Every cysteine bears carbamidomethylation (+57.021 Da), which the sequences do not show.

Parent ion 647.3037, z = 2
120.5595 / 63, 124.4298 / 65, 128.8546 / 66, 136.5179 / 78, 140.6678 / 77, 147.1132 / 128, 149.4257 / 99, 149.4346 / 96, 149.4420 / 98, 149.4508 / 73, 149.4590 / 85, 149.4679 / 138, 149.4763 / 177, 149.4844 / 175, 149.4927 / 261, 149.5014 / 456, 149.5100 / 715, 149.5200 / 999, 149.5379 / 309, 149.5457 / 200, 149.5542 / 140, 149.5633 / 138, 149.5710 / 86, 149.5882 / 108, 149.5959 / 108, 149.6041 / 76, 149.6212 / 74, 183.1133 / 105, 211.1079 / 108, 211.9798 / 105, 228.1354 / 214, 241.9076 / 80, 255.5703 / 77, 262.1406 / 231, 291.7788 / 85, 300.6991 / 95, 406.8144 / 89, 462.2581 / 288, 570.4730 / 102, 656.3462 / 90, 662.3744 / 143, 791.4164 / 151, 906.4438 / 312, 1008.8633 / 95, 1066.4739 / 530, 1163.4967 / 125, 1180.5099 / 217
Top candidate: LNCDESISIDK
Reliability: firm, 99%
Modifications: only the fixed ones | Monoisotopic mass: 1292.5918 Da | Share of listed intensity explained: 29% | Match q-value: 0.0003 | Neutral mass: 1292.593 Da | Residues whose order the peaks leave open: S6-I7, S8-I9
Fragment assignments:
1066.4739	y_9
906.4438	y_8
462.2581	y_4
262.1406	y_2
1180.5099	y_10
228.1354	b_2
791.4164	y_7
662.3744	y_6
147.1132	y_1
1163.4967	y_10-NH3
211.1079	b_2-NH3

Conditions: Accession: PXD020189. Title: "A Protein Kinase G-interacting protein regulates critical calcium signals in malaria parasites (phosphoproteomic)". The sample originates from Plasmodium berghei ANKA. The sample: strain: ANKA. The digestion used trypsin. Instrument = Orbitrap Fusion Lumos.